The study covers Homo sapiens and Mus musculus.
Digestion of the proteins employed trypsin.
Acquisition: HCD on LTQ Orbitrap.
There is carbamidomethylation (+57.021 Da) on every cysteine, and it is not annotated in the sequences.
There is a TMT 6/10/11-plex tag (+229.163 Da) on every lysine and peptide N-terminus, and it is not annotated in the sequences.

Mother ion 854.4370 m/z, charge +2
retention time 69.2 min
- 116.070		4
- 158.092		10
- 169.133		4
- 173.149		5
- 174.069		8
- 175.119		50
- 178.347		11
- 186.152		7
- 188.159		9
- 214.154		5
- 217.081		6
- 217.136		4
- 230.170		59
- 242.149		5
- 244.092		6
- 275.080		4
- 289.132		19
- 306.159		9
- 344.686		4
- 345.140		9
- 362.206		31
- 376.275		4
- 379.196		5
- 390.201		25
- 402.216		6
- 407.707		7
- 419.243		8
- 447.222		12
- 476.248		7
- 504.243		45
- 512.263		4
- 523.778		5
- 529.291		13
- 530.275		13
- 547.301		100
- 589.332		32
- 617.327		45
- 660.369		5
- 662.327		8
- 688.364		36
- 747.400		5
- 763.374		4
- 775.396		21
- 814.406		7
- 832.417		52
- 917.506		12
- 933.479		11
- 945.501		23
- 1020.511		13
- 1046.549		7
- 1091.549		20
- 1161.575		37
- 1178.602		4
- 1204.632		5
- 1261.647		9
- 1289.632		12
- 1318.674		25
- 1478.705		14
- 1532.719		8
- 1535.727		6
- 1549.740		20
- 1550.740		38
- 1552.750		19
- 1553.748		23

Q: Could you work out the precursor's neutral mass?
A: From (m/z − 1.00728) × 2 we get 1706.859 Da.

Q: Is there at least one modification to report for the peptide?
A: No modifications to list.

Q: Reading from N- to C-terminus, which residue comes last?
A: The residue is arginine (R).

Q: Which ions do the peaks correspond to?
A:
158.092 y1-NH3
175.119 y1
214.154 int QL-CO
217.081 int TD
230.170 tag ion
242.149 int QL
244.092 int DQ
289.132 y2-NH3
306.159 y2
345.140 int TDQ
362.206 a1
390.201 b1
402.216 y3-NH3
419.243 y3
447.222 b2
476.248 a3
504.243 b3
529.291 y4-H2O
530.275 y4-NH3
547.301 y4
589.332 a4
617.327 b4
660.369 a5
662.327 y5
688.364 b5
747.400 a6
763.374 y6
775.396 b6
814.406 b7-H2O
832.417 b7
917.506 a8
933.479 y8
945.501 b8
1020.511 y9
1046.549 b9
1091.549 y10
1161.575 b10
1204.632 y11
1261.647 y12
1289.632 b11
1318.674 y13

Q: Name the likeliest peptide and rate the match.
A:
1. CGGIASGLTDQLMR (99%)

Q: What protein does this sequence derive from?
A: Nucleolysin TIAR (TIAL1, Q01085, Homo sapiens), residues 209 to 222 (shared; other genes: 1).

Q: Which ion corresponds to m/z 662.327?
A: The ion y5 accounts for m/z 662.327: the last 5 residues (DQLMR), charge 1+.